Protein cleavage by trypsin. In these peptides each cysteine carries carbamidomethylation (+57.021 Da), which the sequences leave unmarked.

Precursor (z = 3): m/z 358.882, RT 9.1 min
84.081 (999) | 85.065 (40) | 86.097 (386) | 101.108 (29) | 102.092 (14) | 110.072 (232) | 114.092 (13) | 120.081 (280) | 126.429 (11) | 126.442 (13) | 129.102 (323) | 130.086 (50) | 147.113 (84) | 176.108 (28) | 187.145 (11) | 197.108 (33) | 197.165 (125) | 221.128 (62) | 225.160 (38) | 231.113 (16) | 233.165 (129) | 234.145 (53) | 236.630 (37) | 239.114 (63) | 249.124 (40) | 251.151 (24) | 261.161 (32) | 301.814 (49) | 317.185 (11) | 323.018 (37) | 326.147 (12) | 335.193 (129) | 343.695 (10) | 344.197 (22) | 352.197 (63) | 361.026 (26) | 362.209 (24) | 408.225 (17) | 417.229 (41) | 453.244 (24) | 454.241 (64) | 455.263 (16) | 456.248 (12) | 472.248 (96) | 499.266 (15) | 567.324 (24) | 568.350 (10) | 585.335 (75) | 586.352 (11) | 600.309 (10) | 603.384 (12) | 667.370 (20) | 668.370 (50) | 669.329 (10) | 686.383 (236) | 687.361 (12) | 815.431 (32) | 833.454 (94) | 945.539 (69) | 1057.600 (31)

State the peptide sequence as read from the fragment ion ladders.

Precursor: m/z 358.882; charge: 3+; neutral mass: 1073.624 Da.

y ladder, read from the C-terminal end, beginning with water plus a proton (19.018):
y1 147.113: +128.095 = K
y2 234.145: +87.032 = S
y3 335.193: +101.048 = T
y4 472.248: +137.055 = H
y5 585.335: +113.087 = L/I
y6 686.383: +101.048 = T
y7 833.454: +147.071 = F
Whole peptide (MH+) minus the last y ion: 241.18 = possibly K + L/I (order not shown)

These singly charged ions give only part of the sequence: [241.18 Da]FTLHTSK. L is written for L/I.

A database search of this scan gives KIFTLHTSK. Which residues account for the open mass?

241.18: KI, 241.179 by calculation
Total: 1073.623 Da calculated, 1073.624 Da from the precursor.

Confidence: near certain, 99%
Matched peaks: 84.08: imm(K-17), 86.10: imm(L/I), 101.11: a1, 110.07: imm(H), 120.08: imm(F), 129.10: y1-18, 130.09: y1-17, 147.11: y1, 221.13: int(FT-28), 225.16: b2-17, 231.11: int(FT-18), 233.17: int(IF-28), 234.15: y2, 236.63: y4^2, 239.11: int(HT), 249.12: int(FT), 251.15: int(LH), 261.16: int(IF), 317.19: y3-18, 326.15: int(HTS), 335.19: y3, 343.70: y6^2, 352.20: int(TLH), 362.21: b6-17^2, 408.23: y7-18^2, 417.23: y7^2, 453.24: int(TLHT), 454.24: y4-18, 456.25: b8-17^2, 472.25: y4, 499.27: int(FTLH), 567.32: y5-18, 585.34: y5, 603.38: b5, 668.37: y6-18, 686.38: y6, 833.45: y7